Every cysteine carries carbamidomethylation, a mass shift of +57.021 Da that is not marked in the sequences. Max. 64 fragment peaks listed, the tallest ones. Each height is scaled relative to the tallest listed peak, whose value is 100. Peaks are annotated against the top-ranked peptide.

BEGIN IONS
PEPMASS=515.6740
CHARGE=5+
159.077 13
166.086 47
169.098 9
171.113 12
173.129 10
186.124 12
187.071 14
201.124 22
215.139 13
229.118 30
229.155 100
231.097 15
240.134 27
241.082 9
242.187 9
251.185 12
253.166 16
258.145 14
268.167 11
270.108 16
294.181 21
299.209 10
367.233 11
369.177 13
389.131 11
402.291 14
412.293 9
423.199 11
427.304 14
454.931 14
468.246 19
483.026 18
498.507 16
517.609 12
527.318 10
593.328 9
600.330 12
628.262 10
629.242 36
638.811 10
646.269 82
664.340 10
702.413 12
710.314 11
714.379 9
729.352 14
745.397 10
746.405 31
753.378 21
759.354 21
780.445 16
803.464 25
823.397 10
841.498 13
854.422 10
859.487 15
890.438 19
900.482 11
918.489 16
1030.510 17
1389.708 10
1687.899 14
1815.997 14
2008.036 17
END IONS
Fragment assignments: [(646.269, "b6"), (166.086, "y1"), (629.242, "b6-NH3"), (240.134, "b2-H2O"), (294.181, "y2"), (759.354, "b7"), (753.378, "y7"), (468.246, "y4"), (890.438, "y8"), (2008.036, "b19"), (1687.899, "y16"), (1815.997, "y17"), (258.145, "b2"), (427.304, "internal KLGK"), (369.177, "b3-H2O"), (423.199, "internal VHGE"), (389.131, "internal EGSD"), (1389.708, "y13"), (638.811, "y12 2+"), (628.262, "b6-H2O"), (299.209, "internal KLG"), (593.328, "b11 2+"), (412.293, "internal IKLG")]
Suggested sequence: KEEGSDIKLGKLDATVHGEVSSKF
Assignment confidence: 99%
Mods: none
Calculated mass: 2573.3337 Da
Error: -0.0 ppm
Backbone bonds with an ion: 12 of 23
Source protein: Protein disulfide-isomerase 2 (pdi-2, Q17770)
Residues: 70-93
Order not shown by the fragments: K1-E2, E3-D6, L9-K11, D13-V16, G18-E19

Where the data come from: Sample organism: Caenorhabditis elegans. Recorded for this sample: strain: syp-4::ha(ie29); gfp::cosa-1(meIs8); genotype: HA-tagged SYP-4, GFP-tagged COSA-1; material: meiotic nuclei from germline; time: young adult (48 hours after L1); medium: peptone-enriched nematode growth medium with E. coli OP50; treatment: bait: anti-HA antibody (SYP-4::HA); extract: anti-HA immunoprecipitation, in-gel digestion. The peptides come from proteins digested with chymotrypsin.